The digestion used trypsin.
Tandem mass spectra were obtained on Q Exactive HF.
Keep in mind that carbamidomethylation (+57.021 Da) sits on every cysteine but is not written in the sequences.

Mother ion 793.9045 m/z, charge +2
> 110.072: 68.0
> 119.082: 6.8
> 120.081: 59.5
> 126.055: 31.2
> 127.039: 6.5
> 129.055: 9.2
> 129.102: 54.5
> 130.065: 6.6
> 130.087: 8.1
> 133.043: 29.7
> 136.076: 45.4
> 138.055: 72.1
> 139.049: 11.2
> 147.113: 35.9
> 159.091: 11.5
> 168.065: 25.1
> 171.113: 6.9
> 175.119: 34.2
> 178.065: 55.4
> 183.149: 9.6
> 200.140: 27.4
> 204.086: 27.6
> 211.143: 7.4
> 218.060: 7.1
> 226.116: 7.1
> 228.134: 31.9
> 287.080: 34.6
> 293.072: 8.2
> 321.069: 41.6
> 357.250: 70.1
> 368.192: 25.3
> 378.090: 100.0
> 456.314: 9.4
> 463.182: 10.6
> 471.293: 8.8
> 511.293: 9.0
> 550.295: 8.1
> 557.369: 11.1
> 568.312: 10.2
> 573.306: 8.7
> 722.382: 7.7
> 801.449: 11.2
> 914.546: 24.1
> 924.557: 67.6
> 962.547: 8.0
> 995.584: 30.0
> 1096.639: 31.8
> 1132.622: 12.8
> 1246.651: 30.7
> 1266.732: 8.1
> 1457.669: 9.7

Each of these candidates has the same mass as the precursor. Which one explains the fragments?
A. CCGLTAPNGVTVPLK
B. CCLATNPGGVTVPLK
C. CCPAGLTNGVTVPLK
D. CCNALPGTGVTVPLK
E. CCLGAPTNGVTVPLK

A, namely CCGLTAPNGVTVPLK. Matched b and y ions by option: 10 for A, 6 for B, 6 for C, 6 for D and 7 for E.

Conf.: 99%
Fragment matches: 147.113 y1+, 357.250 y3+, 456.314 y4+, 557.369 y5+, 924.557 y9+, 995.584 y10+, 1096.639 y11+, 1266.732 y13+, 321.069 b2+, 378.090 b3+, 129.102 y1-H2O+, 130.087 y1-NH3+, 133.043 a1+, 293.072 a2+, 368.192 int PNGV, 568.312 int PNGVTV